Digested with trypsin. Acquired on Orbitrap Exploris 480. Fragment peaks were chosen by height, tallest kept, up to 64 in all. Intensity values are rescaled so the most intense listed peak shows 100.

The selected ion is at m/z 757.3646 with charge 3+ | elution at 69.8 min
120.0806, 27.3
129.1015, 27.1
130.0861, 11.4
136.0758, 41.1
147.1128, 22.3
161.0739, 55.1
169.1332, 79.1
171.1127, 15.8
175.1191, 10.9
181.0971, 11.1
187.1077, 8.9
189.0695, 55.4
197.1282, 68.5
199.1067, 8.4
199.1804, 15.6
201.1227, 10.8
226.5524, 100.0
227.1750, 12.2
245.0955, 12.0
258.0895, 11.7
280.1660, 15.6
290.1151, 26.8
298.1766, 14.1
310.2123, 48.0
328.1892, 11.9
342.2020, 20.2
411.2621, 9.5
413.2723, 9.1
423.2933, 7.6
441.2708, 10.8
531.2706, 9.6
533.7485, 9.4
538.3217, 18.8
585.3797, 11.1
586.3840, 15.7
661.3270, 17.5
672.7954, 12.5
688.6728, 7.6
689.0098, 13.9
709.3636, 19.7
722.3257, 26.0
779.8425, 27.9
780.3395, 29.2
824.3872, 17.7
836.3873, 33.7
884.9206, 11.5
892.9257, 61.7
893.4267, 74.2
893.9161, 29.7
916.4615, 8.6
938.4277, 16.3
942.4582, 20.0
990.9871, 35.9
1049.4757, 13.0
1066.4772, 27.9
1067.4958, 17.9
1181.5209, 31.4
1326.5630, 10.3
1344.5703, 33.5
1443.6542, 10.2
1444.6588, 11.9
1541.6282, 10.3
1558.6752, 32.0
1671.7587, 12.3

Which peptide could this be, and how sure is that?
1) GMTPVLIDVYDQNDNRYEK - almost certain

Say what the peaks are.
{"169.1332": "int(PV-CO)", "893.4267": "y14++ M+1", "197.1282": "int(PV)", "892.9257": "y14++", "189.0695": "b2", "161.0739": "a2", "310.2123": "int(PVL)", "136.0758": "immonium Y", "990.9871": "y16++", "836.3873": "y13++", "1344.5703": "y10", "1558.6752": "y12", "1181.5209": "y9", "780.3395": "y12++ M+1", "1066.4772": "y8", "779.8425": "y12++", "129.1015": "y1-H2O", "290.1151": "b3", "722.3257": "y11++", "147.1128": "y1", "342.2020": "int(LID)", "942.4582": "y15++", "709.3636": "y5", "538.3217": "int(PVLID)", "824.3872": "y6", "938.4277": "y7", "171.1127": "int(TP-CO)", "280.1660": "int(TPV-H2O)", "199.1804": "int(LI-CO)", "298.1766": "int(TPV)", "1049.4757": "y8-NH3", "672.7954": "y10++", "1671.7587": "y13", "227.1750": "int(LI)", "328.1892": "int(IDV)", "1444.6588": "y11 M+1", "130.0861": "y1-NH3", "181.0971": "int(TP-H2O)", "441.2708": "int(VLID)", "1541.6282": "y12-NH3", "1326.5630": "y10-H2O", "1443.6542": "y11", "411.2621": "int(TPVL)", "533.7485": "y8++", "199.1067": "int(TP)", "423.2933": "int(PVLI)"}

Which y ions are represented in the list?
y1, y5, y6, y7, y8, y9, y10, y11, y12, y13, y14, y15 and y16.

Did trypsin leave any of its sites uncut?
Cleavage did not occur after R16; the total is 1.